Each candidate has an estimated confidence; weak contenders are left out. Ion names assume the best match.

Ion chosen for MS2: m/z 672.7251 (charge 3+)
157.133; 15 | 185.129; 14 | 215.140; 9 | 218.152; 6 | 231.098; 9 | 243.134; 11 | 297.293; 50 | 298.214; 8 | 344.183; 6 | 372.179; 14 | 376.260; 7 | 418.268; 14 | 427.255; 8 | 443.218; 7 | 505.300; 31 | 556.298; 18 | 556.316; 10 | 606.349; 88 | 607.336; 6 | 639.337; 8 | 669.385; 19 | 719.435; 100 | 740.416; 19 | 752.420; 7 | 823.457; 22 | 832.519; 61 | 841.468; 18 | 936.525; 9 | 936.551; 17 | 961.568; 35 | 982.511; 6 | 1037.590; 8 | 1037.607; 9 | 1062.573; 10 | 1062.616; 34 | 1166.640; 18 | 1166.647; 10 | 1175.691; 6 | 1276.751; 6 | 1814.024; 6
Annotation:
mz,ion
218.152,y2
418.268,y4
505.300,y5
606.349,y6
719.435,y7
832.519,y8
961.568,y9
1062.616,y10
1175.691,y11
1276.751,y12
185.129,b2
298.214,b3
427.255,b4
556.298,b5
669.385,b6
740.416,b7
841.468,b8
1814.024,y17-H2O
823.457,b8-H2O
936.551,b9-H2O
1037.590,b10-H2O
1166.640,b11-H2O
157.133,a2
215.140,internal TL
231.098,internal TE
243.134,internal IE
344.183,internal LTE
372.179,internal IEE
443.218,internal EEIA
Best hit: AIIEEIATLTEIITSSLAK
Est. probability: 99%
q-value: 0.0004
Measured neutral mass: 2015.153 Da

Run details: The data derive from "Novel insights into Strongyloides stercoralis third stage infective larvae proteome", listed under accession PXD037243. Species of origin: Strongyloides stercoralis. Sample details: material: infective third-stage larvae (iL3); time: 3 days agar plate culture; extract: RapiGest SF in TEAB lysate, tryptic digest. The sample was digested using trypsin. Measured on TripleTOF 5600.